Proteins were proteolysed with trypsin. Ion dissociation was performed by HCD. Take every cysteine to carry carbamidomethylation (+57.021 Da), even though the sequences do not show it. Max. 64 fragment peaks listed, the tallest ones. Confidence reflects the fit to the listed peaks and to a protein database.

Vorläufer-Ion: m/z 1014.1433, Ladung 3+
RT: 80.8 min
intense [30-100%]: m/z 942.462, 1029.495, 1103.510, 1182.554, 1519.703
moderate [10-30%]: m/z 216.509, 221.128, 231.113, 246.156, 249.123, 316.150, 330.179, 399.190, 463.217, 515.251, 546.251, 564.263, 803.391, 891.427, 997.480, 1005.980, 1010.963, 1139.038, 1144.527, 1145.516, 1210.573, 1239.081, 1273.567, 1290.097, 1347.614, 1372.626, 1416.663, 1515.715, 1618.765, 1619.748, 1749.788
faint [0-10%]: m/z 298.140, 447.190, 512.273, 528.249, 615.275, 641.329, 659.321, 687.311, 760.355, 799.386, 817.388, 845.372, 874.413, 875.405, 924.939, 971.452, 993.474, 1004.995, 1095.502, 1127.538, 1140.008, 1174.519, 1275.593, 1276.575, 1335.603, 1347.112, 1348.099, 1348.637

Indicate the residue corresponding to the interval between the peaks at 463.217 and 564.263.
The observed gap, 101.046, agrees with the residue mass of threonine (T), 101.048.

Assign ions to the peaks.
246.156: y2 +AR
803.391: y7
1029.495: y9 +PE
515.251: y9(2+)
1144.527: y10 +D
1273.567: y11 +E
1372.626: y12 +V
1519.703: y13 +F
760.355: y13(2+)
1618.765: y14 +V
1749.788: y15 +M
875.405: y15(2+)
924.939: y16(2+) +V
1010.963: y18(2+) +GD
1103.510: y20(2+) +GQ
1139.038: y21(2+) +A
1182.554: y22(2+) +S
1239.081: y23(2+) +I
1347.112: y25(2+) +DT
249.123: b2 +FT
463.217: b4 +VD
564.263: b5 +T
231.113: b2-18
330.179: b3-18
546.251: b5-18
874.413: b9-18
1174.519: b12-18
221.128: a2
298.140: int(TVD-18)
316.150: int(TVD)
1347.614: y25(2+) 13C

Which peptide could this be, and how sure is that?
FTVDTISAGQGDVMVFVEDPEGNKEEAR
Assignment confidence: confident, 99%

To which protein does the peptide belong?
Filamin-B (Flnb, Q80X90), residues 277 to 304.